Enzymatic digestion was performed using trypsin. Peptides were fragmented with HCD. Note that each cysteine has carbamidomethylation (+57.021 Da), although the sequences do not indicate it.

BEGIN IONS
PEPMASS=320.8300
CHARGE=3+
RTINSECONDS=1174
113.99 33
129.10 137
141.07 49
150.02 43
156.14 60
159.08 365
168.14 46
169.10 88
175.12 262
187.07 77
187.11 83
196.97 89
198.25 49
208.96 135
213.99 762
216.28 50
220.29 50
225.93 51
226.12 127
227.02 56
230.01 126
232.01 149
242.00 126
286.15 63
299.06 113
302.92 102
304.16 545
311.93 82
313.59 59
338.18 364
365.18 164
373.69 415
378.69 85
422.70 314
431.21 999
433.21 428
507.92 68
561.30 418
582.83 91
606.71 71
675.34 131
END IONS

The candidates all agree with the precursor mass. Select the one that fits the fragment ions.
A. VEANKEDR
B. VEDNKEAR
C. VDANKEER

C = VDANKEER. Matches among the b and y ions: 2 for A, 2 for B and 8 for C.

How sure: 0.90
Fragment assignments: 159.08 (internal DA-28), 175.12 (y1), 187.07 (internal DA), 187.11 (a2), 304.16 (y2), 338.18 (y5^2), 365.18 (y6-17^2), 373.69 (y6^2), 422.70 (y7-17^2), 431.21 (y7^2), 433.21 (y3), 561.30 (y4), 675.34 (y5)